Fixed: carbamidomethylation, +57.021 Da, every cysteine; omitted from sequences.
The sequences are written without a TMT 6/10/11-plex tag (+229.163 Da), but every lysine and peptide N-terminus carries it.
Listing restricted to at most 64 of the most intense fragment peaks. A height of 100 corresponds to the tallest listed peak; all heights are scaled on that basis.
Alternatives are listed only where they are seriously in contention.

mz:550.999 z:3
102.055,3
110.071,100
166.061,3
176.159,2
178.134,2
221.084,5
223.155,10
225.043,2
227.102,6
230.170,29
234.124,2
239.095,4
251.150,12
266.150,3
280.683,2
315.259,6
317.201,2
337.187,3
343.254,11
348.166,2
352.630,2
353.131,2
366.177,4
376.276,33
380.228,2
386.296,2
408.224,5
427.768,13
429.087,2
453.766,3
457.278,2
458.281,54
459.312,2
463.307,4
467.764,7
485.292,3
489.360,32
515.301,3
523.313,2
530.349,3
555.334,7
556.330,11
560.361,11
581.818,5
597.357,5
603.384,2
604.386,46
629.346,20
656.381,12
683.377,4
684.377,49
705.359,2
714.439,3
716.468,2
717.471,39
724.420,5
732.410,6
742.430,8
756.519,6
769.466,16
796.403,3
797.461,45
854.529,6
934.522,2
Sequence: LDPELHLDIK
Assignment confidence: firm, 99%
Also possible: n/a
Calculated mass: 1649.9758 Da | Explained intensity: 79% | Cleavages seen: 9 of 9 | From protein: Interleukin enhancer-binding factor 2 (Ilf2, Q7TP98) | Organism: Rattus norvegicus | Order not fixed by the main ion series: none
Fragment ions: 102.055 = immonium E, 110.071 = immonium H, 223.155 = LH-28 internal, 227.102 = PE internal, 230.170 = tag ion, 251.150 = LH internal, 315.259 = a(1), 343.254 = b(1), 366.177 = HLD internal, 376.276 = y(1), 427.768 = y(5)^2, 458.281 = b(2), 467.764 = b(6)^2, 489.360 = y(2), 515.301 = b(7)-18^2, 555.334 = b(3), 581.818 = b(8)^2, 597.357 = y(8)^2, 604.386 = y(3), 656.381 = a(4), 684.377 = b(4), 705.359 = PELHLD internal, 717.471 = y(4), 769.466 = a(5), 797.461 = b(5), 854.529 = y(5), 934.522 = b(6)

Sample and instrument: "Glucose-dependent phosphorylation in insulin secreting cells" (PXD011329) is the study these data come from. The sample was prepared from Rattus norvegicus. The sample: strain: INS-1E; material: cell lysate; medium: Krebs-Ringer bicarbonate HEPES buffer; multiplexed conditions: high glucose 16.7 mM and low glucose 2.5 mM at 5, 30 and 60 min. Enzymatic digestion was performed using trypsin. The spectra were recorded on LTQ Orbitrap Elite.